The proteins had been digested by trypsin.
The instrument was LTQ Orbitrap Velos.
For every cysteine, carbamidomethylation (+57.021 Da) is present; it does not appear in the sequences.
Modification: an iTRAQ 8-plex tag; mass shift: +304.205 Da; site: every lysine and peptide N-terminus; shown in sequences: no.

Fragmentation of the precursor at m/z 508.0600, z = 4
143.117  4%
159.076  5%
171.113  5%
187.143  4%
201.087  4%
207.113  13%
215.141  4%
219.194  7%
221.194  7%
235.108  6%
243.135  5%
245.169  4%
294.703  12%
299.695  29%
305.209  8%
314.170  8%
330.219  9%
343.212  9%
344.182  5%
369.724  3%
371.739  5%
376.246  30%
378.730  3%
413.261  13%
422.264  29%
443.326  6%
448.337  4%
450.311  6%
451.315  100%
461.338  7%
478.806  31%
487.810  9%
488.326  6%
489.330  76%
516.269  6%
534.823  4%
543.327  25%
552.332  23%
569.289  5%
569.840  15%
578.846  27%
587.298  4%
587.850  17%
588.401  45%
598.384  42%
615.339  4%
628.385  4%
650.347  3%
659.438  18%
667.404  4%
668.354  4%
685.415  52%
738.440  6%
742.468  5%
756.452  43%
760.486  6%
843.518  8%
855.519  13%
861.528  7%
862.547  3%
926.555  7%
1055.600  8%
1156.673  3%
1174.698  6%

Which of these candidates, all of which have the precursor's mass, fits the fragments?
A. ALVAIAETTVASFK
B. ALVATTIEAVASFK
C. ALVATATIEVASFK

B fits best. The b and y ion matches total 13 for A, 17 for B and 14 for C.

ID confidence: 0.99
Marked peaks:
- 143.117: int(VA-CO)
- 159.076: int(AS)
- 171.113: int(VA)
- 201.087: int(EA)
- 207.113: int(SF-CO)
- 235.108: int(SF)
- 243.135: int(IE)
- 299.695: y_2++
- 305.209: tag ion
- 314.170: int(IEA)
- 343.212: y_3++
- 344.182: int(TIE)
- 369.724: y_4-H2O++
- 376.246: b_1
- 378.730: y_4++
- 451.315: y_1
- 461.338: a_2
- 489.330: b_2
- 588.401: b_3
- 598.384: y_2
- 659.438: b_4
- 667.404: y_3-H2O
- 685.415: y_3
- 738.440: y_4-H2O
- 742.468: b_5-H2O
- 756.452: y_4
- 760.486: b_5
- 843.518: b_6-H2O
- 855.519: y_5
- 861.528: b_6
- 926.555: y_6
- 1055.600: y_7
- 1156.673: b_9-H2O
- 1174.698: b_9